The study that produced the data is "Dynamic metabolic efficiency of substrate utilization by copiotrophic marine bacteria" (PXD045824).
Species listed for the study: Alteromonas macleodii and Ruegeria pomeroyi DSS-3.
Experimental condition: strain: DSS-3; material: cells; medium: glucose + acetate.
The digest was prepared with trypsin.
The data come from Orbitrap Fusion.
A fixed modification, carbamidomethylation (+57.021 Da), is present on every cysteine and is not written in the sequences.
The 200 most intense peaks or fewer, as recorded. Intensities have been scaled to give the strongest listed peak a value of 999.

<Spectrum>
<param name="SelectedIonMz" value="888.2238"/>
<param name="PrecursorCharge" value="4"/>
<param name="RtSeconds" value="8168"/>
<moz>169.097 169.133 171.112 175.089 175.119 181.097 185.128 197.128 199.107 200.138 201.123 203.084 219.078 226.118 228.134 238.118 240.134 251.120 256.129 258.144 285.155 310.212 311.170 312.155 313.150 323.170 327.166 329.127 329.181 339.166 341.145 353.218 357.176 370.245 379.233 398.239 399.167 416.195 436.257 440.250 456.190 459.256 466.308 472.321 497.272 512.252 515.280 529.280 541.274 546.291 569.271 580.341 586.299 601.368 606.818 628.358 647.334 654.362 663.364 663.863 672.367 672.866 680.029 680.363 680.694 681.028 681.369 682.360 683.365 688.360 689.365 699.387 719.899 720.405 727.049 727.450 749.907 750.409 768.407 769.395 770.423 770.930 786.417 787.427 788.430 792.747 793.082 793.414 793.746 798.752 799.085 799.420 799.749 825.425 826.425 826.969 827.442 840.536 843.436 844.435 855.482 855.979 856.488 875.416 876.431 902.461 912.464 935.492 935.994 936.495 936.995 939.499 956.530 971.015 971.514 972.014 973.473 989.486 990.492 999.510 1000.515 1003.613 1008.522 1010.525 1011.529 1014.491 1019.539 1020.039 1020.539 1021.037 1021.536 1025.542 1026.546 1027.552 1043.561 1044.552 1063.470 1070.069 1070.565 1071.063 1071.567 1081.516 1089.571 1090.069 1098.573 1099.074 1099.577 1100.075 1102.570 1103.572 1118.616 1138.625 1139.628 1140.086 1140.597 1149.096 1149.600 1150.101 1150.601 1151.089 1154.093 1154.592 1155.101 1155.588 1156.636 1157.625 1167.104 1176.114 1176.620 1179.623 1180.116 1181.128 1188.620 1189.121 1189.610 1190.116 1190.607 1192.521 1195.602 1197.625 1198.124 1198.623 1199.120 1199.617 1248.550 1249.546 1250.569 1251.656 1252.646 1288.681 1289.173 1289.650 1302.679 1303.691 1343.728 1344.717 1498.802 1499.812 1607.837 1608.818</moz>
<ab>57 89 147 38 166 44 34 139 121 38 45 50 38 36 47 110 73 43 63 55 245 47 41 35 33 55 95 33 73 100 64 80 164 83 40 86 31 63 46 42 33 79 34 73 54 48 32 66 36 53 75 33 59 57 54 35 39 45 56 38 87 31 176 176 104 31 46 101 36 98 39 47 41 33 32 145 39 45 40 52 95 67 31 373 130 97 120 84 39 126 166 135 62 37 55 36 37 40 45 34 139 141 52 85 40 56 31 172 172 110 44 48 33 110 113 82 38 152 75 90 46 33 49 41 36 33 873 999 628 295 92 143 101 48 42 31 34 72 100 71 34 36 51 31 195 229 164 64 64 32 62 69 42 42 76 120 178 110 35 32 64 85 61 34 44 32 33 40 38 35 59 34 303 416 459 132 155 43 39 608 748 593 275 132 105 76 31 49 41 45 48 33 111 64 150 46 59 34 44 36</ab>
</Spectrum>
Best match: IGNLMGLSGLSLPTGTPACGLTLLGRPDGEEALLR (0.99)
Molecular formula: C153H261N43O49S2 | Theoretical neutral mass: 3548.8695 Da | Mass error: -1.0 ppm | Explained intensity: 70% | Protein match: Amidase family protein (SPO3418, Q5LMZ4) | Protein positions: 398-432 | Protein's organism: Ruegeria pomeroyi
Fragment assignments:
m/z 175.119: y1 +R
m/z 472.321: y4 +ALL
m/z 601.368: y5 +E
m/z 787.427: y7 +GE
m/z 902.461: y8 +D
m/z 999.510: y9 +P
m/z 606.818: y11^2 +GR
m/z 663.364: y12^2 +L
m/z 719.899: y13^2 +L
m/z 770.423: y14^2 +T
m/z 826.969: y15^2 +L
m/z 855.482: y16^2 +G
m/z 935.492: y17^2 +C
m/z 971.015: y18^2 +A
m/z 1019.539: y19^2 +P
m/z 680.029: y19^3
m/z 1070.069: y20^2 +T
m/z 1098.573: y21^2 +G
m/z 1149.096: y22^2 +T
m/z 1197.625: y23^2 +P
m/z 798.752: y23^3
m/z 171.112: b2 +IG
m/z 285.155: b3 +N
m/z 398.239: b4 +L
m/z 529.280: b5 +M
m/z 586.299: b6 +G
m/z 699.387: b7 +L
m/z 786.417: b8 +S
m/z 843.436: b9 +G
m/z 956.530: b10 +L
m/z 1043.561: b11 +S
m/z 1156.636: b12 +L
m/z 1195.602: y11-17
m/z 654.362: y12-18^2
m/z 1010.525: y19-18^2
m/z 1089.571: y21-18^2
m/z 1140.086: y22-18^2
m/z 1140.597: y22-17^2
m/z 1188.620: y23-18^2
m/z 1288.681: y25-18^2
m/z 512.252: b5-17
m/z 569.271: b6-17
m/z 682.360: b7-17
m/z 768.407: b8-18
m/z 769.395: b8-17
m/z 825.425: b9-18
m/z 939.499: b10-17
m/z 1025.542: b11-18
m/z 1138.625: b12-18
m/z 370.245: a4
m/z 169.097: internal-PA
m/z 181.097: internal-PT-18
m/z 185.128: internal-AL
m/z 199.107: internal-PT
m/z 200.138: internal-NL-28
m/z 201.123: internal-LS
m/z 228.134: internal-NL
m/z 238.118: internal-PTG-18
m/z 240.134: internal-GLS-18
m/z 256.129: internal-PTG
m/z 258.144: internal-GLS
m/z 327.166: internal-GTPA
m/z 329.127: internal-PAC
m/z 357.176: internal-PTGT
m/z 416.195: internal-GNLM
m/z 663.863: y12^2+i
m/z 680.363: y19^3+i
m/z 680.694: y19^3+2i
m/z 681.028: y19^3+3i
m/z 683.365: b7-17+i
m/z 720.405: y13^2+i
m/z 770.930: y14^2+i
m/z 788.430: y7+i
m/z 799.085: y23^3+i
m/z 799.420: y23^3+2i
m/z 799.749: y23^3+3i
m/z 844.435: b9+i
m/z 855.979: y16^2+i
m/z 856.488: y16^2+2i
m/z 935.994: y17^2+i
m/z 936.495: y17^2+2i
m/z 936.995: y17^2+3i
m/z 971.514: y18^2+i
m/z 972.014: y18^2+2i
m/z 1000.515: y9+i
m/z 1020.039: y19^2+i
m/z 1020.539: y19^2+2i
m/z 1021.037: y19^2+3i
m/z 1026.546: b11-18+i
m/z 1027.552: b11-18+2i
m/z 1070.565: y20^2+i
m/z 1071.063: y20^2+2i
m/z 1071.567: y20^2+3i
m/z 1090.069: y21-18^2+i
m/z 1099.074: y21^2+i
m/z 1099.577: y21^2+2i
m/z 1100.075: y21^2+3i
m/z 1139.628: b12-18+i
m/z 1149.600: y22^2+i
m/z 1150.101: y22^2+2i
m/z 1150.601: y22^2+3i
m/z 1189.121: y23-18^2+i
m/z 1198.124: y23^2+i
m/z 1198.623: y23^2+2i
m/z 1199.120: y23^2+3i
m/z 1289.173: y25-18^2+i